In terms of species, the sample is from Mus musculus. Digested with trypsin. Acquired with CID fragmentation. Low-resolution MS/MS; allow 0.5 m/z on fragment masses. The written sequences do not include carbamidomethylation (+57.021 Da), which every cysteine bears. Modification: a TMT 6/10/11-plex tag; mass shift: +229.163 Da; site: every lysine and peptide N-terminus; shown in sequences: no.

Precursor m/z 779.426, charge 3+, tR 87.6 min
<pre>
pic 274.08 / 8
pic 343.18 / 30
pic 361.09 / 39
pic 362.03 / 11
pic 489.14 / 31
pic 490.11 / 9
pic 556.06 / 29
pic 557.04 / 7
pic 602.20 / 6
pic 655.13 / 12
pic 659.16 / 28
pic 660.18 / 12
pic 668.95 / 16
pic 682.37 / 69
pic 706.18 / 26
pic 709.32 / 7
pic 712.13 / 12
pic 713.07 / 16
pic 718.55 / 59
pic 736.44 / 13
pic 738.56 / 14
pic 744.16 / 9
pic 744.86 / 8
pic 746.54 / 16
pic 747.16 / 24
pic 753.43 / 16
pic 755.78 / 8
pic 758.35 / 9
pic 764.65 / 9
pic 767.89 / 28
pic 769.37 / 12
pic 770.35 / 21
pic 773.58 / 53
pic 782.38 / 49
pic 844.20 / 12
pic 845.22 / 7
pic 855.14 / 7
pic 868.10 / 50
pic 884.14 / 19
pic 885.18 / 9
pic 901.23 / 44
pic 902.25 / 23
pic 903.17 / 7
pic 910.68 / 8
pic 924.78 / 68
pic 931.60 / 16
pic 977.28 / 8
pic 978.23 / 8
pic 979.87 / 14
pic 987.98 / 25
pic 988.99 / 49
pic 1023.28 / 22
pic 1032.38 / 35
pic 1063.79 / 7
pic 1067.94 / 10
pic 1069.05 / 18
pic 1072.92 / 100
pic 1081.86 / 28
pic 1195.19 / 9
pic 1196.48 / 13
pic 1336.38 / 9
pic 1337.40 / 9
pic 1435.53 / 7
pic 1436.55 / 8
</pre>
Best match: IPLEVPVDEDVGANGLQSVR
Posterior probability: 99%
Chemical formula: C99[13C]4H171N26[15N]O34
Explained intensity: 58%
Protein: Protocadherin-8 (Pcdh8, Q7TSK3)
Location: 154-173
Measured neutral mass: 2335.256 Da
Peak annotations:
274.08 → y_2
361.09 → y_3
489.14 → y_4
602.20 → y_5
659.16 → y_6
901.23 → y_9
343.18 → b_1
682.37 → b_4
668.95 → b_10++
1435.53 → b_11
718.55 → b_11++
747.16 → b_12++
782.38 → b_13++
868.10 → b_15++
924.78 → b_16++
988.99 → b_17++
1032.38 → b_18++
1081.86 → b_19++
769.37 → y_15-H2O++
709.32 → b_11-H2O++
753.43 → a_5
773.58 → precursor-H2O+++
362.03 → y_3 M+1
490.11 → y_4 M+1
660.18 → y_6 M+1
902.25 → y_9 M+1
1436.55 → b_11 M+1